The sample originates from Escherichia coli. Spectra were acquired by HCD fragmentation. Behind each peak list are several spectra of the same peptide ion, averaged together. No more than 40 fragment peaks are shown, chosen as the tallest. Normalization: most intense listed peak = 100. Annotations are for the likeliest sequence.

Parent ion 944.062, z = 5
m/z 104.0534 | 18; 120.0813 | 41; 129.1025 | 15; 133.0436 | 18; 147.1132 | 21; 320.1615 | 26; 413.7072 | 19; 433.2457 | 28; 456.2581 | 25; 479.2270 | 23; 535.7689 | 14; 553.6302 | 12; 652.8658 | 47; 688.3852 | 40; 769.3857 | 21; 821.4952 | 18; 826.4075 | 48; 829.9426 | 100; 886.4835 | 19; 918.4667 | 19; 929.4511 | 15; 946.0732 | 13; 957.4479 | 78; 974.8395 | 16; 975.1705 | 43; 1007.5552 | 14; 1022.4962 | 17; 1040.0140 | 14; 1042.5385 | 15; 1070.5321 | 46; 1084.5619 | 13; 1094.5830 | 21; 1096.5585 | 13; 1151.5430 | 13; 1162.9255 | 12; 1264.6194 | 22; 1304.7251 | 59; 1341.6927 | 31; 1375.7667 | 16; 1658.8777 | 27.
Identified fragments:
mz,ion
104.0534,imm. M
120.0813,imm. F
129.1025,y1-H2O
133.0436,imm. C(cam)
147.1132,y1
413.7072,b8++
456.2581,b4
479.2270,b9++
535.7689,b10++
553.6302,y15+++
652.8658,y11++
688.3852,y12++
769.3857,b7
821.4952,y6
826.4075,b8
829.9426,y15++
886.4835,y16++
918.4667,y25+++
929.4511,a9
957.4479,b9
975.1705,y27+++
1007.5552,y18++
1042.5385,a10
1070.5321,b10
1094.5830,y9
1162.9255,y32+++
1304.7251,y11
1375.7667,y12
1658.8777,y15
Best match: LRGEPSEGMLC(cam)SFSELGISDDHN(deam)GIIELPADAPIGTDIREYLK (prob. 0.90)
Modifications: carbamidomethylation on C11 and deamidation on N23 | Monoisotopic mass: 4715.2735 Da | Share of listed intensity explained: 81% | Stretches of unproven order: L1-E4, P5-E7, S12-L16, G17-I18, S19-I25, I26-E27, P29-D31, P33-I34, G35-D37, I38-L42